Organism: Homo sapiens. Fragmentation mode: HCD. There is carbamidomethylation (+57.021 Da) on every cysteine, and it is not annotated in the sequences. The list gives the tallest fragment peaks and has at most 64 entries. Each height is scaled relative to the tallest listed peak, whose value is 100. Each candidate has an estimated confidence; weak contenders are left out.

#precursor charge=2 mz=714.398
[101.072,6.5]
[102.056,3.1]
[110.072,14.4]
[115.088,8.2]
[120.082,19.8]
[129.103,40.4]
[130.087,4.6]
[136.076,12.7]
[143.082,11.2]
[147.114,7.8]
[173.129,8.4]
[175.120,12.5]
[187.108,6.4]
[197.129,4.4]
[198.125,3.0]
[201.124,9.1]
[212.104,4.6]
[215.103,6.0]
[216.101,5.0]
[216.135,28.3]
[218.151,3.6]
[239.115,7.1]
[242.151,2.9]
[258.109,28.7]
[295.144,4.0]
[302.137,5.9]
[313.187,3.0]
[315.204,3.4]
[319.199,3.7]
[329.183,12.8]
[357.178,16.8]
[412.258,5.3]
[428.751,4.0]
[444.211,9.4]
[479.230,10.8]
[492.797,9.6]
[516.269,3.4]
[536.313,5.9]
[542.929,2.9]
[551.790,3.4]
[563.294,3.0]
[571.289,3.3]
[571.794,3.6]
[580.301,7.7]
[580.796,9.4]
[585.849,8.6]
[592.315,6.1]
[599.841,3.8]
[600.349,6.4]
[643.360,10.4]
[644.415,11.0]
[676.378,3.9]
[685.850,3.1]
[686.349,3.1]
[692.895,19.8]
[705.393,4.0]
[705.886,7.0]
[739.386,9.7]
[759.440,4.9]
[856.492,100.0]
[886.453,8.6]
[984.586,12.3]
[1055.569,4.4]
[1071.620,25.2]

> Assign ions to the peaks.
y1 at 175.120 | y6 at 644.415 | y7 at 759.440 | y8 at 856.492 | y8(2+) at 428.751 | y9 at 984.586 | y9(2+) at 492.797 | y10 at 1071.620 | y10(2+) at 536.313 | y11(2+) at 585.849 | y12(2+) at 643.360 | b1 at 143.082 | b2 at 258.109 | b3 at 357.178 | b4 at 444.211 | a1 at 115.088 | a3 at 329.183 | p-H2O(2+) at 705.393 | p-NH3(2+) at 705.886 | int VS at 187.108 | int SK-H2O at 198.125 | int DV at 215.103 | int SK at 216.135 | int DVS at 302.137 | int SKP at 313.187 | int VSK at 315.204 | int VSKP at 412.258

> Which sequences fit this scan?
[Carbamyl]-VDVSKPDLTAALR (prob. 99%)

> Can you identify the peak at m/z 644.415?
The peak at m/z 644.415 belongs to y6, i.e. the last 6 residues (LTAALR), charge 1+.

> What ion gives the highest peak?
m/z 856.492 is labelled y8, which refers to the last 8 residues (PDLTAALR), charge 1+.

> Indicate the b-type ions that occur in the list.
b1, b2, b3 and b4.